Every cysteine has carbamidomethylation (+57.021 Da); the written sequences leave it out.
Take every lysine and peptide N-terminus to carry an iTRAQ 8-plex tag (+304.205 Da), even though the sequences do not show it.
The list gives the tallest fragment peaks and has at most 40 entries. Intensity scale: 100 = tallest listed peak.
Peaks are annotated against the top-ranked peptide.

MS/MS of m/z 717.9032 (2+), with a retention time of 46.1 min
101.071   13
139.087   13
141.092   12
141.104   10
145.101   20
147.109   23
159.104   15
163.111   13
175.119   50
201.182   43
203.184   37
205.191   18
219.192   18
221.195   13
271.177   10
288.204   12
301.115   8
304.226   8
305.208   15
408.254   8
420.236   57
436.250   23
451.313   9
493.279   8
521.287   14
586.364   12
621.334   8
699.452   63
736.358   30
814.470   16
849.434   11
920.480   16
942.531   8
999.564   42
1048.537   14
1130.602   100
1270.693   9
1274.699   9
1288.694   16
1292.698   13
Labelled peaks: 175.119 y1, 288.204 y2, 586.364 y5, 699.452 y6, 814.470 y7, 942.531 y8, 999.564 y9, 436.250 b1, 493.279 b2, 621.334 b3, 736.358 b4, 849.434 b5, 920.480 b6, 1048.537 b7, 271.177 y2-NH3, 1130.602 b8-NH3, 408.254 a1, 301.115 int(GQD), 101.071 immonium Q
Top candidate: MGQDLAQVLR
Probability: 99%
Other candidates: n/a
PTMs: only the fixed ones
Elemental formula: C54[13C]7H107N18[15N]O18S
Calculated monoisotopic mass: 1433.7967 Da
Measured neutral mass: 1433.792 Da
Order not fixed by the main ion series: none

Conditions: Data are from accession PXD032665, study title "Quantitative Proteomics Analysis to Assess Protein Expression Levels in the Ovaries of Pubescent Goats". Organism(s): Capra hircus. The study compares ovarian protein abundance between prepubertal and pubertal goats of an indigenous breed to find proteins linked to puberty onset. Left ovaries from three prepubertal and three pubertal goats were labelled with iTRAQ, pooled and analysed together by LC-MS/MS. Digest: trypsin. Instrument = Q Exactive HF.